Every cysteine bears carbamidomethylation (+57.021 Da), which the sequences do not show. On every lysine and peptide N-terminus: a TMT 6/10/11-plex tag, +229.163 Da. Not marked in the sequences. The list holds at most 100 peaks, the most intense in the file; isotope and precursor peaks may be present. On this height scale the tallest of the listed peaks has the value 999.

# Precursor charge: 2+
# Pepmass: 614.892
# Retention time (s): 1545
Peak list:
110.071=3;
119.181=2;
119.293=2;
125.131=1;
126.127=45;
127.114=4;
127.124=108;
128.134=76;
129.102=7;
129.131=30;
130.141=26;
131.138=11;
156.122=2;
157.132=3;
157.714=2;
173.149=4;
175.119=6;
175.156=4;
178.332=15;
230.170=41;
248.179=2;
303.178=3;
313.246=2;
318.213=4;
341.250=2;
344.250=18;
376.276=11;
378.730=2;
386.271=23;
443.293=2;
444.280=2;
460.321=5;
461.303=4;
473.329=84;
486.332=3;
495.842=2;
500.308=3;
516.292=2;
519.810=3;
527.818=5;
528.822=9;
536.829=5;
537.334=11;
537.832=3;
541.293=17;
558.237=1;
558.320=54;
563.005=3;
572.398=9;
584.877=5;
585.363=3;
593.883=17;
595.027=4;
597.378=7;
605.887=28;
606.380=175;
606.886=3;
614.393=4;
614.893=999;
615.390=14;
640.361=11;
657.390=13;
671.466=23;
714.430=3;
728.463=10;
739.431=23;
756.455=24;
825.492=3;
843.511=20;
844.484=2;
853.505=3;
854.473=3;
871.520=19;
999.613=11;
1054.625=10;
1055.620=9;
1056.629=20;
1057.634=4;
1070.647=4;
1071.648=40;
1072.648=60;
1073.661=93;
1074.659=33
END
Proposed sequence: RGDVVPK
Reliability: 0.99
PTMs: only the fixed ones; Bond coverage: 6 of 6; Peptide ends: one end was not made by the enzyme
Peaks accounted for: 126.127 -> reporter | 127.124 -> reporter | 128.134 -> reporter | 129.131 -> reporter | 130.141 -> reporter | 131.138 -> reporter | 230.170 -> cleaved tag | 376.276 -> y1+ | 378.730 -> b5++ | 386.271 -> b1+ | 443.293 -> b2+ | 473.329 -> y2+ | 541.293 -> b3-NH3+ | 558.320 -> b3+ | 572.398 -> y3+ | 605.887 -> p-H2O++ | 606.380 -> p-NH3++ | 606.886 -> p-NH3++ M+1 | 614.893 -> p++ | 615.390 -> p++ M+1 | 640.361 -> b4-NH3+ | 657.390 -> b4+ | 671.466 -> y4+ | 728.463 -> a5+ | 739.431 -> b5-NH3+ | 756.455 -> b5+ | 843.511 -> y6+ | 853.505 -> b6+

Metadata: Material from Homo sapiens was analysed. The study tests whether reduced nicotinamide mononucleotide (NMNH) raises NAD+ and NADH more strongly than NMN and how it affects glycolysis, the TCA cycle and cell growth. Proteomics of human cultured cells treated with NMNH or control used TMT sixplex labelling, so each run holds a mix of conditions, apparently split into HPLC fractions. Conditions of this sample: material: cultured cells. The proteins were cleaved with trypsin. Recorded with HCD fragmentation (instrument: Orbitrap Fusion Lumos).